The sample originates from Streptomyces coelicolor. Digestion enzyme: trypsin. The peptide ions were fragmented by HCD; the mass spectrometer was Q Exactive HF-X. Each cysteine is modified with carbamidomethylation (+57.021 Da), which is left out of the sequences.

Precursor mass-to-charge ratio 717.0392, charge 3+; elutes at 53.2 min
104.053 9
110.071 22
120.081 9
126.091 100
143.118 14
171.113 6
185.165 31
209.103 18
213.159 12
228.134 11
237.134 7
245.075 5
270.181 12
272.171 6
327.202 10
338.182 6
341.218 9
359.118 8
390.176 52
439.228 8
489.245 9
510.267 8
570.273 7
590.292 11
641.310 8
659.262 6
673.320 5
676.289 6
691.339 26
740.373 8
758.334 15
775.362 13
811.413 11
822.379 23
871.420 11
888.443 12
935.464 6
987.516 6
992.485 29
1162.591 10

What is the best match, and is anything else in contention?
1. VLDENFGIVK(ac)GLMTTVHAY (prob. 99%)

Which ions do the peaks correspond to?
126.091 K(ac)-NH3 immonium
390.176 y3
185.165 a2
992.485 y9
691.339 y6
822.379 y7
110.071 H immonium
209.103 int HA
758.334 b7-NH3
143.118 K(ac) immonium
775.362 b7
270.181 int VK(ac)
213.159 b2
888.443 b8
228.134 int K(ac)G
871.420 b8-NH3
590.292 y5
327.202 int VK(ac)G
1162.591 y10
341.218 int K(ac)GL
489.245 y4
104.053 M immonium
120.081 F immonium
439.228 int TTVH
359.118 int DEN
237.134 int VH
987.516 b9
338.182 int TVH
935.464 y8
171.113 int GI
245.075 int DE

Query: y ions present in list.
y3, y4, y5, y6, y7, y8, y9 and y10.

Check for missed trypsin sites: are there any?
None present.

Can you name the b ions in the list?
b2, b7, b8 and b9.

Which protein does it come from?
Glyceraldehyde-3-phosphate dehydrogenase (gap, Q9Z518), residues 164 to 182.